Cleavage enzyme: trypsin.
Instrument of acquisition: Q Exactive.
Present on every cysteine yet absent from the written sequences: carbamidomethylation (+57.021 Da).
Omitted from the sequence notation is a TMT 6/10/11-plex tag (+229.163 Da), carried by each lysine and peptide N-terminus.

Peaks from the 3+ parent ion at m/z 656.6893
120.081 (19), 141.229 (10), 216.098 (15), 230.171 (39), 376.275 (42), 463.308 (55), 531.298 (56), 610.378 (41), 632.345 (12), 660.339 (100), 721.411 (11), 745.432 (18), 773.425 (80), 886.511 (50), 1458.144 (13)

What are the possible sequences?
{"SVDELLQSQEFSK": "99%"}

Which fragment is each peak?
120.081 [imm. F], 216.098 [int(QS)], 230.171 [tag ion], 376.275 [y1], 463.308 [y2], 531.298 [b3], 610.378 [y3], 632.345 [a4], 660.339 [b4], 721.411 [y4-H2O], 745.432 [a5], 773.425 [b5], 886.511 [b6]

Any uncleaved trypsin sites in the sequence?
It has none.

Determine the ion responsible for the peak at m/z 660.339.
m/z 660.339 = b4; the first 4 residues (SVDE), charge 1+.

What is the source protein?
Uncharacterized protein ces2b (ces2b, A0A8M9PZ17), residues 846 to 858.

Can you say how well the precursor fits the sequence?
theoretical_mz=656.6945; error=-7.9 ppm.